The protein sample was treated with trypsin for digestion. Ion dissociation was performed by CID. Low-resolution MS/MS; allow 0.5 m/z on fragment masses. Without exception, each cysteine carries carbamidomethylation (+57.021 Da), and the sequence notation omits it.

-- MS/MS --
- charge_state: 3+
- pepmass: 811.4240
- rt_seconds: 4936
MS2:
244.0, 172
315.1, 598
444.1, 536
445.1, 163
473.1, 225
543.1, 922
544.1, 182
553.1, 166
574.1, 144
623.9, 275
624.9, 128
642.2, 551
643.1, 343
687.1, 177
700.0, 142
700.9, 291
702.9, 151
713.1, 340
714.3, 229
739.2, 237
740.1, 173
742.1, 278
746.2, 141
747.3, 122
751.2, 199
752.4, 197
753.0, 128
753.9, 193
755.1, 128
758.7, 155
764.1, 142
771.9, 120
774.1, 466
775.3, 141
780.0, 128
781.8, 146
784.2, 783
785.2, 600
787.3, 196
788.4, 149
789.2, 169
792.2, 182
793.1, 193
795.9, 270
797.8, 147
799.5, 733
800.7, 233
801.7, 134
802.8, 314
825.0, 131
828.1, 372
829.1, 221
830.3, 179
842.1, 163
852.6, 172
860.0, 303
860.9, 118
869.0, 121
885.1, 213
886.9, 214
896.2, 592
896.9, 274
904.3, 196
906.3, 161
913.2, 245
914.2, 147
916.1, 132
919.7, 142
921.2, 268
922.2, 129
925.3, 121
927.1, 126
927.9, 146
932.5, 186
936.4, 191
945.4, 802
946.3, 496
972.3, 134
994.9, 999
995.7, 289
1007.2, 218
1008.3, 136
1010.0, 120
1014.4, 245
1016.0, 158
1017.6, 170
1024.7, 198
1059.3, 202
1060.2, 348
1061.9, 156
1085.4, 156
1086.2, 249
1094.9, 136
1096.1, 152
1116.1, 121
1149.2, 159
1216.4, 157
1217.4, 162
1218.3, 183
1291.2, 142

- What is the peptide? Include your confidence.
  * TALVDAASVGSLMTTTEAAVVEAPK (0.99)

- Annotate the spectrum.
  244.0 is y2, 315.1 is y3, 444.1 is y4, 543.1 is y5, 713.1 is y7, 784.2 is y8, 913.2 is y9, 1014.4 is y10, 774.1 is y15^2, 802.8 is y16^2, 852.6 is y17^2, 828.1 is b9, 972.3 is b11, 1085.4 is b12, 825.0 is b17^2, 860.0 is b18^2, 945.4 is b20^2, 994.9 is b21^2, 1059.3 is b22^2, 1094.9 is b23^2, 642.2 is y6 or b7, 896.2 is y18^2 or b19^2, 1216.4 is b13 or y12, 445.1 is y4 isotope, 544.1 is y5 isotope, 829.1 is b9 isotope, 914.2 is y9 isotope